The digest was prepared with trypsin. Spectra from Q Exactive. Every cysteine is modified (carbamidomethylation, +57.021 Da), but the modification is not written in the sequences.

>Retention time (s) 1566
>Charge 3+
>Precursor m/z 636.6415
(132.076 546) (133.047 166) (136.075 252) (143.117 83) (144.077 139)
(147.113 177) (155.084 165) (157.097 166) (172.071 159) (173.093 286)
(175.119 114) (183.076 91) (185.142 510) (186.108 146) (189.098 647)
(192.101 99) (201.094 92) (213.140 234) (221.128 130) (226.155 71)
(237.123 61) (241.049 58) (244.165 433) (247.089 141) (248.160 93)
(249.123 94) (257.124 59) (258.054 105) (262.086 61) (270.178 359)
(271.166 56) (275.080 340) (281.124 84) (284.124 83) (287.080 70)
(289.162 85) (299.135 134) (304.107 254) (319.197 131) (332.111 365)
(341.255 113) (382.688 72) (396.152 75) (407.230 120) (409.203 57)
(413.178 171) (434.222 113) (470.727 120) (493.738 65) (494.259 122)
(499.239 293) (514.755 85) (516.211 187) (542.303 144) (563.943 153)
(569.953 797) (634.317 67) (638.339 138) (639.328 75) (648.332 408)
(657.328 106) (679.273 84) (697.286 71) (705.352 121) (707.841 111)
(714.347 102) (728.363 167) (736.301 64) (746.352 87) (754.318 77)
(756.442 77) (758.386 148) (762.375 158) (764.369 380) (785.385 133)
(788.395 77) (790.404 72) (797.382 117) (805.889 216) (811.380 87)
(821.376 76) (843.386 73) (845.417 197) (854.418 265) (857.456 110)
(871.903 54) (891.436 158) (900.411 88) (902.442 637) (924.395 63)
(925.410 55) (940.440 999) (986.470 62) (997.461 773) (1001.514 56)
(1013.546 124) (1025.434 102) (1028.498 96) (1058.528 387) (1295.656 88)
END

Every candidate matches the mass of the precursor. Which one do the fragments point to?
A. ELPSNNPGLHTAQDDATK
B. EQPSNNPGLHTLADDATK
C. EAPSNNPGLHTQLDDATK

Select C (EAPSNNPGLHTQLDDATK). b and y ions matched in the spectrum: 6 for A, 4 for B and 13 for C.

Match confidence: confident
Ions assigned: {"y1": 147.113, "a2": 173.093, "b2-18": 183.076, "y2": 248.160, "y3": 319.197, "y4": 434.222, "y9^2+": 514.755, "y12-18^2+": 639.328, "y12^2+": 648.332, "y13^2+": 705.352, "y14^2+": 762.375, "y15-17^2+": 797.382, "y15^2+": 805.889, "y16-18^2+": 845.417, "y16^2+": 854.418, "y8": 891.436, "y9": 1028.498, "y12": 1295.656}